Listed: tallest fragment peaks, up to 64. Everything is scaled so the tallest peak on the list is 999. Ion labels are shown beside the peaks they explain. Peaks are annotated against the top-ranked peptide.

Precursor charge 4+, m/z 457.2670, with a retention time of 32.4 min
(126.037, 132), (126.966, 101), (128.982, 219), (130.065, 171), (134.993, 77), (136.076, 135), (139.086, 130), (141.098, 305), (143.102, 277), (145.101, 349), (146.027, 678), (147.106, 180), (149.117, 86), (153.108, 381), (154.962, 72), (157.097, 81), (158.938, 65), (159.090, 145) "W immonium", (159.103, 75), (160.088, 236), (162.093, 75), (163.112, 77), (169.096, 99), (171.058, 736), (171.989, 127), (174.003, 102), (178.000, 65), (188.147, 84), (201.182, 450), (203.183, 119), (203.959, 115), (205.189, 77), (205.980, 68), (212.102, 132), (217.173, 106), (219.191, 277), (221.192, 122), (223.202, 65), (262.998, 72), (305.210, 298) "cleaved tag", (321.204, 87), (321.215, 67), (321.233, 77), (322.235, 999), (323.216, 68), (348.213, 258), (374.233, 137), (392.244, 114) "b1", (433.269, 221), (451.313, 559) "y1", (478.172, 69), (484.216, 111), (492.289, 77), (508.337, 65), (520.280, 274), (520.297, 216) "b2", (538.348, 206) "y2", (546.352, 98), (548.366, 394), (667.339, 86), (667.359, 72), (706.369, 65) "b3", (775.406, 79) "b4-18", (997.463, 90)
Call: [iTRAQ8plex]-SQWSPALTISK[iTRAQ8plex]
Certainty: 0.90
Runners-up: n/a
Modified residues: an iTRAQ 8-plex tag on the N-terminus and an iTRAQ 8-plex tag on K11
Mass error: -9.3 ppm
Matched intensity: 14%
Bonds covered: 5 of 10
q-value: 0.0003
Precursor neutral mass: 1825.039 Da

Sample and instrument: Material from Mus musculus was analysed. Sample conditions: material: cultured fibroblast cells; time: 24 h treatment; medium: DMEM with 10% fetal bovine serum; mixed in run: normal NIH-3T3 and Ras-transformed NIH-3T3 cells treated with vehicle (DMSO), geldanamycin, PU-H71 or pochoxime A. Protease: trypsin. Acquisition instrument: TripleTOF 5600.